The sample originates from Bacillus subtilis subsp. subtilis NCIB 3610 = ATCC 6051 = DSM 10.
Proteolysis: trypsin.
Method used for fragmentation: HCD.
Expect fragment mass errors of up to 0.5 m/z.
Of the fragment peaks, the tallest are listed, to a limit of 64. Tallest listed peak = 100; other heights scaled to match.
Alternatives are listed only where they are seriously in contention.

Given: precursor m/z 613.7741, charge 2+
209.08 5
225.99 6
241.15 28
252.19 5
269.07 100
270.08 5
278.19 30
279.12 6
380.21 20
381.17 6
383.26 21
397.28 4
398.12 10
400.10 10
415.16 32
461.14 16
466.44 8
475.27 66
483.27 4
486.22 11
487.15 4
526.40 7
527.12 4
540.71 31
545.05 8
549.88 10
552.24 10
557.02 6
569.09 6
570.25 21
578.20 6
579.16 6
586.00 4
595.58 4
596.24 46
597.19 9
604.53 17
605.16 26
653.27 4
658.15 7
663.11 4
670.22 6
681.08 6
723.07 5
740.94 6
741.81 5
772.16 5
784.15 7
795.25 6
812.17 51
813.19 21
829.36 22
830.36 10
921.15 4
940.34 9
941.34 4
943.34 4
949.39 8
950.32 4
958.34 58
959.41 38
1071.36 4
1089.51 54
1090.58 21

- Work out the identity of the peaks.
  278.19,y2+
415.16,y3+
486.22,y4+
829.36,y8+
958.34,y9+
1089.51,y10+
269.07,b2+
398.12,b3+
569.09,b5+
670.22,b6+
812.17,b8+
949.39,b9+
475.27,b9++
540.71,b10++
940.34,y9-H2O+
1071.36,y10-H2O+
380.21,b3-H2O+
552.24,b5-NH3+
653.27,b6-NH3+
795.25,b8-NH3+
241.15,a2+
381.17,b3-H2O+ isotope
487.15,y4+ isotope
813.19,b8+ isotope
830.36,y8+ isotope
950.32,b9+ isotope
959.41,y9+ isotope
1090.58,y10+ isotope

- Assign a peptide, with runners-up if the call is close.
  HMEGNTAAHMK
Certainty: confident, 99%

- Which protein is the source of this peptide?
  UPF0047 protein YugU (yugU, O05243), residues 78 to 88.